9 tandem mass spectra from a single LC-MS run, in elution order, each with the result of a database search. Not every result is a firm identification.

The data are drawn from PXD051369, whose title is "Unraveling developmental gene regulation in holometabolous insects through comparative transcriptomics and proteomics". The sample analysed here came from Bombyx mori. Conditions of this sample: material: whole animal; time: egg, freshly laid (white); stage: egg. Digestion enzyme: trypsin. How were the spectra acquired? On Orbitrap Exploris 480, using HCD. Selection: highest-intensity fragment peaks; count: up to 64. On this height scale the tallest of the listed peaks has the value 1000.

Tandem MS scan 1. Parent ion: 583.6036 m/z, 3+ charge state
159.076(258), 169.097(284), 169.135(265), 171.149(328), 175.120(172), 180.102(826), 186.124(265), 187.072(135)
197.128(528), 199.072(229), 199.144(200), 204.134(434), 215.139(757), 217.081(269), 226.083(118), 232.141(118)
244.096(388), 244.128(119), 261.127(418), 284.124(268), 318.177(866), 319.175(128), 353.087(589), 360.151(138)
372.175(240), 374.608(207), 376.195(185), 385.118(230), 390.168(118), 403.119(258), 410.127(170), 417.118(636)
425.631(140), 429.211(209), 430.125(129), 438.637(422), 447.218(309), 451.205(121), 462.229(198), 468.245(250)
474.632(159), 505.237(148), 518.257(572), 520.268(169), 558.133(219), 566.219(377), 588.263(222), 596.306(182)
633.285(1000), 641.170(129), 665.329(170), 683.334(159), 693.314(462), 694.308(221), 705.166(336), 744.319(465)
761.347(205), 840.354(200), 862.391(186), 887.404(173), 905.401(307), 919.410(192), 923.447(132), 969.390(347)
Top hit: no peptide assigned
Measured neutral mass: 1747.789 Da

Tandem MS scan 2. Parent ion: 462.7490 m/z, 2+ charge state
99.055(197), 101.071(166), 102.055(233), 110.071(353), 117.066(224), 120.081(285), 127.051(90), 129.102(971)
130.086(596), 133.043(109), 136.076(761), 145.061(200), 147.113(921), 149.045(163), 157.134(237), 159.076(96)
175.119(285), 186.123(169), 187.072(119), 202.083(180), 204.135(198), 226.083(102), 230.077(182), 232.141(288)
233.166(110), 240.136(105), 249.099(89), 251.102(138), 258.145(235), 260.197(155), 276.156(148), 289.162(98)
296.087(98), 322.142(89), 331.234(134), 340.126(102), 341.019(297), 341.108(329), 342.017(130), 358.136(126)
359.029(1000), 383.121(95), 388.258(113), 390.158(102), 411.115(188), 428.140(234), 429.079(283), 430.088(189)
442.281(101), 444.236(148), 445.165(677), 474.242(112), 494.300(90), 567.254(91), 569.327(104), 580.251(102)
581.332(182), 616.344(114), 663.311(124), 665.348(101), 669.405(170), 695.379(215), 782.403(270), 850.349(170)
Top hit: NN[+0.9840]GHIALGK
Match confidence: medium, 80%
Also possible: N[+0.9840]NGHIALGK, very low, 15%
Protein: glutathione transferase (GST sigma, Q5CCJ4) | Residues: 140-148 | Measured neutral mass: 923.483 Da
Peak assignments, taking the likeliest candidate:
- 110.071: imm. H
- 129.102: y1-18
- 130.086: y1-17
- 147.113: y1
- 186.123: y2-18
- 202.083: a2
- 204.135: y2
- 230.077: b2
- 388.258: y4

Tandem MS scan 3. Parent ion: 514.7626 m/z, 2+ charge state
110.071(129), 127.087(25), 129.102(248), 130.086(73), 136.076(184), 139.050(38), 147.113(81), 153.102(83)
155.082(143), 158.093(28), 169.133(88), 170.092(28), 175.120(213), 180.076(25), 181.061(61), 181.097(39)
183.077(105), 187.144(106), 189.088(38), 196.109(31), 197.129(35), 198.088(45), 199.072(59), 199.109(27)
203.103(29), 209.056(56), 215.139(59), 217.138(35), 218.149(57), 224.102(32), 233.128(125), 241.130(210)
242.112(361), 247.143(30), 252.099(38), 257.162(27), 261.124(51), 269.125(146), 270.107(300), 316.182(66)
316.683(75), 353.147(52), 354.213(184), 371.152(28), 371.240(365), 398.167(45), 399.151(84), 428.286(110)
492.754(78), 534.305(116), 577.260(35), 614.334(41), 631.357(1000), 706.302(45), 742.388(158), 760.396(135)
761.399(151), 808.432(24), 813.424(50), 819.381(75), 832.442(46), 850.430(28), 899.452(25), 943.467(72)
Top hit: NT[-18.0106]AEPYPVR
Match confidence: fairly high, 85%
Calculated monoisotopic mass: 1027.5087 Da | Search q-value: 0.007 | Measured neutral mass: 1027.511 Da | Order taken from the database: N1-T2, P7-V8
Peak assignments:
- 127.087: T[-18.0106]A-28 internal
- 136.076: imm. Y
- 155.082: T[-18.0106]A internal
- 158.093: y1-17
- 169.133: PV-28 internal
- 170.092: a2
- 175.120: y1
- 180.076: b2-18
- 181.061: b2-17
- 197.129: PV internal
- 198.088: b2
- 233.128: PY-28 internal
- 241.130: a3
- 252.099: b3-17
- 257.162: y2-17
- 261.124: PY internal
- 269.125: b3
- 316.182: y5^2
- 354.213: y3-17
- 371.240: y3
- 398.167: b4
- 534.305: y4
- 614.334: y5-17
- 631.357: y5
- 742.388: y6-18
- 760.396: y6
- 813.424: y7-18

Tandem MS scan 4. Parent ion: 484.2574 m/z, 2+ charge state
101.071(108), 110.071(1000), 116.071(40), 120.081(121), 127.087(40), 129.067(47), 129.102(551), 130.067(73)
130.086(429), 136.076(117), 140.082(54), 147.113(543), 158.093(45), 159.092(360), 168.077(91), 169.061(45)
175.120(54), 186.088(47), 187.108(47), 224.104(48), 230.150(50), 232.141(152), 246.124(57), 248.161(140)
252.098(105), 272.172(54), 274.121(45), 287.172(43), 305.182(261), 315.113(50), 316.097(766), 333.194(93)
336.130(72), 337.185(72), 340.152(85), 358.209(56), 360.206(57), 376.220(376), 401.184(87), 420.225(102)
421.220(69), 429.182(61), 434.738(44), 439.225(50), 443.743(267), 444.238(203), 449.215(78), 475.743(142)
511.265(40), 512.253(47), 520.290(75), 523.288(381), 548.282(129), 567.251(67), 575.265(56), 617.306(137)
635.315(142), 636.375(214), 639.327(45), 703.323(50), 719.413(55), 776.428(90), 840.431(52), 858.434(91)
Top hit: HTD[-18.0106]LVSWK
Match confidence: low, 50%
Also possible: HT[-18.0106]DLVSWK, very low, 35%
Protein: Low molecular mass lipoprotein PBMHP-12 (P09335) | Residues: 146-153 | Measured neutral mass: 966.500 Da
Peak assignments, taking the likeliest candidate:
- 110.071: imm. H
- 129.102: y1-18
- 130.086: y1-17
- 147.113: y1
- 159.092: imm. W
- 333.194: y2
- 336.130: b3
- 420.225: y3
- 421.220: a4
- 449.215: b4
- 475.743: precursor-17^2
- 520.290: a5
- 548.282: b5
- 617.306: b6-18
- 635.315: b6

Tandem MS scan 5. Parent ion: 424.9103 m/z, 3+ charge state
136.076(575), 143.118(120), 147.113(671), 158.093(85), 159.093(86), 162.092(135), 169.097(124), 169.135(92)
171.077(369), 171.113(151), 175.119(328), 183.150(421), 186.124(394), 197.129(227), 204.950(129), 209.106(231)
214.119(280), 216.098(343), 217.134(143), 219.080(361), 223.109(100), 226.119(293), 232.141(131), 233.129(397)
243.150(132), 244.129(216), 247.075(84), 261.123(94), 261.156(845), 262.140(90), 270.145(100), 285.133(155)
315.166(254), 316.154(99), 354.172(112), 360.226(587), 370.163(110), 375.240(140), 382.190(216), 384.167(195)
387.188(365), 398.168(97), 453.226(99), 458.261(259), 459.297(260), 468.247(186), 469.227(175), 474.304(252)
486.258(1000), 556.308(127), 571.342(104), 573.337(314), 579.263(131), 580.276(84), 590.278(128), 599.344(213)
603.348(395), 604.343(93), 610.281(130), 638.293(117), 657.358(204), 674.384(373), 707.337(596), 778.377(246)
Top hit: [+42.0106]-KSEVITNVVNK
Match confidence: fairly high, 90%
Calculated monoisotopic mass: 1271.7085 Da | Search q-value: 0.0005 | Measured neutral mass: 1271.709 Da | Order taken from the database: S2-E3
Peak assignments:
- 143.118: a1
- 147.113: y1
- 171.113: b1
- 244.129: y2-17
- 261.156: y2
- 315.166: TNV internal
- 316.154: SEV internal
- 360.226: y3
- 370.163: b3-17
- 387.188: b3
- 458.261: a4
- 459.297: y4
- 468.247: b4-18
- 469.227: b4-17
- 486.258: b4
- 556.308: y5-17
- 573.337: y5
- 599.344: b5
- 657.358: y6-17
- 674.384: y6

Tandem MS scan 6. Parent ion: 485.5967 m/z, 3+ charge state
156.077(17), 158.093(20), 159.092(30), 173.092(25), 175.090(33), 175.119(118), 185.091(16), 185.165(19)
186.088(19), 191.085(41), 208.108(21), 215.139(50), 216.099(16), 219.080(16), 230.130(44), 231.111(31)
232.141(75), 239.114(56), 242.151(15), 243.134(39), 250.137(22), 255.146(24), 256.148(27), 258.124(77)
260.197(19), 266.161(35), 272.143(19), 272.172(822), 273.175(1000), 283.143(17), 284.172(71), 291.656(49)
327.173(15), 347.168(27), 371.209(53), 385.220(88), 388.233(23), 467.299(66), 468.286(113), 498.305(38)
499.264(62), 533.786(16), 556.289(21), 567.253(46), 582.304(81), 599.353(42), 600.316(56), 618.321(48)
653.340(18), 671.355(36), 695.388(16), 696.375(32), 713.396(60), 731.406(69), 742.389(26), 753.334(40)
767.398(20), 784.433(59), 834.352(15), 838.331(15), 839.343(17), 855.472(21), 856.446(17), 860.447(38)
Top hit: QFIQT[-18.0106]AANTITHK
Match confidence: fairly high, 85%
Calculated monoisotopic mass: 1453.7678 Da | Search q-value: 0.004 | Measured neutral mass: 1453.768 Da | Order taken from the database: Q1-I3, Q4-T5, H12-K13
Peak assignments:
- 258.124: b2-18
- 266.161: y2-18
- 283.143: QT[-18.0106]A internal
- 284.172: y2
- 371.209: b3-18
- 385.220: y3
- 498.305: y4
- 499.264: b4-18
- 533.786: y10^2
- 582.304: b5-18
- 599.353: y5
- 600.316: b5
- 653.340: b6-18
- 671.355: b6
- 695.388: y6-18
- 696.375: y6-17
- 713.396: y6
- 742.389: b7
- 784.433: y7
- 855.472: y8

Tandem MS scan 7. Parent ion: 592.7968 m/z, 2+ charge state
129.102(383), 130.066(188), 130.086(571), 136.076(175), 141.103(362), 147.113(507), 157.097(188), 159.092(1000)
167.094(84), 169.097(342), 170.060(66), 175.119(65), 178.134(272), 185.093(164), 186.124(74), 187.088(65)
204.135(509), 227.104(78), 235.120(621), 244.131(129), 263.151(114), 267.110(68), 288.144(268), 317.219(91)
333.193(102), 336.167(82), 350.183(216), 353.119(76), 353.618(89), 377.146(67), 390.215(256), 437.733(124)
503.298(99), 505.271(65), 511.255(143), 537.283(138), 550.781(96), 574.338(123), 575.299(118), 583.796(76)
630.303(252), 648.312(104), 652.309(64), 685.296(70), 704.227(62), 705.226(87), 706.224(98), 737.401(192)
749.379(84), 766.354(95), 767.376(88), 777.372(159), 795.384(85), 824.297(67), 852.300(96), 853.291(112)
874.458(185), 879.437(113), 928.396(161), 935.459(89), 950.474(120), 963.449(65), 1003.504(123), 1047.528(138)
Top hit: no peptide assigned
Measured neutral mass: 1183.579 Da

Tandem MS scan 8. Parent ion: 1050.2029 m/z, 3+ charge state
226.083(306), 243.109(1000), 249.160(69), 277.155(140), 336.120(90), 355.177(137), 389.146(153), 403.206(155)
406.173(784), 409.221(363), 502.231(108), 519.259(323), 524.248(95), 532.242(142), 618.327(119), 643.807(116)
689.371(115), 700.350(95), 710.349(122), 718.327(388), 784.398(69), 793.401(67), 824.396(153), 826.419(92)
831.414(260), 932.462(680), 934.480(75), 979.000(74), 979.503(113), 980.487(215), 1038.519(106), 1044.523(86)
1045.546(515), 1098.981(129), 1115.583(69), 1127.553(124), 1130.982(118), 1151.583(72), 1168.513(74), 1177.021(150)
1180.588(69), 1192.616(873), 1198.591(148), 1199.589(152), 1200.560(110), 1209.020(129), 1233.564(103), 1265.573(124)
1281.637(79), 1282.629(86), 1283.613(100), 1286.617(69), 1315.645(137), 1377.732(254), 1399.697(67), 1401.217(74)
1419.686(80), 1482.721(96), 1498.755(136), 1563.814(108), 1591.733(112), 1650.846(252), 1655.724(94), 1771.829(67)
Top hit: IAYGDGVDKHTELVSWK[+57.0215]FITLWENNR
Match confidence: fairly high, 90%
Calculated monoisotopic mass: 3147.5778 Da | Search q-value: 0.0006 | Measured neutral mass: 3147.587 Da | Order taken from the database: I1-Y3, G4-K9, H10-E12, W22-E23, N24-R26
Peak assignments:
- 336.120: YGD internal
- 403.206: y3
- 502.231: b5-18
- 643.807: b12^2
- 689.371: y10^2
- 700.350: b13^2
- 718.327: y5
- 784.398: b15-18^2
- 793.401: b15^2
- 831.414: y6
- 932.462: y7
- 934.480: y23^3
- 979.000: b17^2
- 979.503: b17^2 isotope
- 1044.523: precursor-17^3
- 1045.546: y8
- 1115.583: y17^2
- 1192.616: y9
- 1286.617: b12
- 1377.732: y10
- 1399.697: b13
- 1401.217: y23^2
- 1498.755: b14
- 1563.814: y11
- 1650.846: y12

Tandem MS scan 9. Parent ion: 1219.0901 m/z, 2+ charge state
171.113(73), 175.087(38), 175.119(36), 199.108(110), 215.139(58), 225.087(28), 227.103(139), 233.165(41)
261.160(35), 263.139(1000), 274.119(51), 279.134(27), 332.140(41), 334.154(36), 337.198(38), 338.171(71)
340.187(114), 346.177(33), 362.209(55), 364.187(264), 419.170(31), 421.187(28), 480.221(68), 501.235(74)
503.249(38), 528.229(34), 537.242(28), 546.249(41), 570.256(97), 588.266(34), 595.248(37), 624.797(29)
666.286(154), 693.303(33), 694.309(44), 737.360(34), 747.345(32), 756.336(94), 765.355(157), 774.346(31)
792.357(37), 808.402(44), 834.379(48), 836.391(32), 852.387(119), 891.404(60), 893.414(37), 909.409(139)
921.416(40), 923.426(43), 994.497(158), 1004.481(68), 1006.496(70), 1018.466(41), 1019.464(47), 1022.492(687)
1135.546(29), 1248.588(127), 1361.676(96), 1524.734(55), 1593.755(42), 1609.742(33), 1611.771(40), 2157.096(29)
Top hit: AVGHDGEVSGLPEIYSW[+15.9949]FITPF
Match confidence: medium, 70%
Measured neutral mass: 2436.166 Da
Peak assignments:
- 171.113: b2
- 199.108: TP internal
- 215.139: IT internal
- 227.103: PE internal
- 233.165: FI-28 internal
- 261.160: FI internal
- 263.139: y2
- 340.187: LPE internal
- 346.177: y3-18
- 362.209: FIT internal
- 364.187: y3
- 480.221: b5
- 503.249: PEIY internal
- 537.242: b6
- 624.797: b13^2
- 666.286: b7
- 737.360: a8
- 747.345: b8-18
- 765.355: b8
- 792.357: PEIYSW[+15.9949] internal
- 808.402: y6-18
- 834.379: b9-18
- 852.387: b9
- 891.404: b10-18
- 909.409: b10
- 994.497: a11
- 1004.481: b11-18
- 1022.492: b11
- 1248.588: b13
- 1361.676: b14
- 1524.734: b15
- 1593.755: b16-18
- 1611.771: b16